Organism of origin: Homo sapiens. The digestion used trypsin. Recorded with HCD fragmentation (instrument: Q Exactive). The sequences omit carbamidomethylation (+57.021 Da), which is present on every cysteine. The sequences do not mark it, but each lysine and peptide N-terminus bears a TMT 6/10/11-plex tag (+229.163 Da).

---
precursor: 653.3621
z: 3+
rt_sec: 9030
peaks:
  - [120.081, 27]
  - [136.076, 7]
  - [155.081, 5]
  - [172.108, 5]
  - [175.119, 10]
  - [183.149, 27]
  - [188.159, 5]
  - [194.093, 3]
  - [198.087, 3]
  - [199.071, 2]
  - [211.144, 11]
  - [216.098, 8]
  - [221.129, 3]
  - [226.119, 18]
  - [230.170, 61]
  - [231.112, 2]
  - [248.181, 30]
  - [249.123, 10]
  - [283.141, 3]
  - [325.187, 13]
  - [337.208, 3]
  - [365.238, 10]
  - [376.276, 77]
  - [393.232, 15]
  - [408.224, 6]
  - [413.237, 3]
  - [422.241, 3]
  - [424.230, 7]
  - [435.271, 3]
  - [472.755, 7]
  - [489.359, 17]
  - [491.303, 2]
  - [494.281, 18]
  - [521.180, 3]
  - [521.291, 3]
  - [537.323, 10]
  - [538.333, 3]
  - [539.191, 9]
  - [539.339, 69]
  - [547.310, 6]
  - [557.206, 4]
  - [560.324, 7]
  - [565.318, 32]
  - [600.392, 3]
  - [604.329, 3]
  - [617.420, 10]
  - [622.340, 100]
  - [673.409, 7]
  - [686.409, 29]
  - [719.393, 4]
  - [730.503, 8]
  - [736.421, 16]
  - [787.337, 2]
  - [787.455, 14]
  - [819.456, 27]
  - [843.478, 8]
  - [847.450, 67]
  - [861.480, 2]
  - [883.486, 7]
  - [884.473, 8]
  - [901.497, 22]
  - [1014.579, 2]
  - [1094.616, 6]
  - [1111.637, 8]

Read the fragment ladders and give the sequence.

Neutral precursor mass: 1957.064 Da, from m/z 653.3621 at charge 3+.

y fragments, read from the C-terminus, starting with one water and one proton (19.018):
y1 376.276: +357.258 = K(+229.16)
y2 539.339: +163.063 = Y
y3 686.409: +147.070 = F
y4 787.455: +101.046 = T
y5 901.497: +114.042 = N
y6 1014.579: +113.082 = L/I
y7 1111.637: +97.058 = P
Going from the last y ion to the whole peptide (MH+): 846.43 = a stretch of undetermined residues

b series, read from the N-terminus, starting from a proton (1.007):
b1 393.232: +392.225 = Y with the terminal +229.16
b2 494.281: +101.049 = T
b3 565.318: +71.037 = A
b4 622.340: +57.022 = G
b5 719.393: +97.053 = P
b6 847.450: +128.057 = Q

So the match is YTAGPQPLNTFYK, and its mass works out to 1957.071 Da. The ladders do not distinguish L from I.

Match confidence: high
Annotation: 376.276 y1 | 539.339 y2 | 686.409 y3 | 787.455 y4 | 901.497 y5 | 1014.579 y6 | 1111.637 y7 | 393.232 b1 | 494.281 b2 | 565.318 b3 | 622.340 b4 | 719.393 b5 | 847.450 b6 | 883.486 y5-H2O | 884.473 y5-NH3 | 1094.616 y7-NH3 | 547.310 b3-H2O | 604.329 b4-H2O | 365.238 a1 | 537.323 a3 | 819.456 a6 | 155.081 internal GP | 183.149 internal PL-CO | 198.087 internal NT-H2O | 211.144 internal PL | 216.098 internal NT | 221.129 internal TF-CO | 226.119 internal PQ | 231.112 internal TF-H2O | 249.123 internal TF | 283.141 internal GPQ | 325.187 internal PLN | 120.081 immonium F | 136.076 immonium Y | 230.170 whole tag